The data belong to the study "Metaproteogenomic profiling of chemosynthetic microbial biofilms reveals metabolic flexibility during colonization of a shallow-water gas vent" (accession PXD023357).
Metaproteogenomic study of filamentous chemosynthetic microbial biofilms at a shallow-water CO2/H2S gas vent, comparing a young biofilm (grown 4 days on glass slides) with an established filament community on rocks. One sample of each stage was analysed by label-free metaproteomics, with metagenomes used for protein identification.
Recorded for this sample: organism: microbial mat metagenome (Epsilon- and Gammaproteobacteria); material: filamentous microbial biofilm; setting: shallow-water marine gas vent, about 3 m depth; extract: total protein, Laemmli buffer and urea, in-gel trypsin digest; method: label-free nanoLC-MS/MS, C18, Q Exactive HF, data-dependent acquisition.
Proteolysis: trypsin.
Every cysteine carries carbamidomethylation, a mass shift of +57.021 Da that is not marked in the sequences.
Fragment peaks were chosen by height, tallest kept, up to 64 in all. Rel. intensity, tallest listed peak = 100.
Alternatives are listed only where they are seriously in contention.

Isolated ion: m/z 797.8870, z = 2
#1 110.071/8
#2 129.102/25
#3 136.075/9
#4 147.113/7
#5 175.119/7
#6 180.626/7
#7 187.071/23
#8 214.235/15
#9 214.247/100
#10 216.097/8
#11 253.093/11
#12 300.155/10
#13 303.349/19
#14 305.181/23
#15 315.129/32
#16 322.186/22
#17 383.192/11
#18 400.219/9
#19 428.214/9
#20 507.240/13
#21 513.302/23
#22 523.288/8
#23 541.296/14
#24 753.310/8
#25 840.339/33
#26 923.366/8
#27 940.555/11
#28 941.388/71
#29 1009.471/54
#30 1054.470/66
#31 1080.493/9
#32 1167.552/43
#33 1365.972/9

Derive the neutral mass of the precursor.
Multiplying (m/z − 1.00728) by 2 gives a neutral mass of 1593.759 Da.

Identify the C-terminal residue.
It is lysine (K).

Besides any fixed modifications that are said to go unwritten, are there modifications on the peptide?
No modifications to list.

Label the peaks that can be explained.
147.113	y1
305.181	y3
507.240	y5
753.310	y7
840.339	y8
941.388	y9
1054.470	y10
1167.552	y11
315.129	b4
428.214	b5
541.296	b6
129.102	y1-H2O
523.288	b6-H2O
400.219	a5
513.302	a6
187.071	internal-GE
300.155	internal-GEL

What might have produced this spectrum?
GAGELLITSMDSDGTK, 99%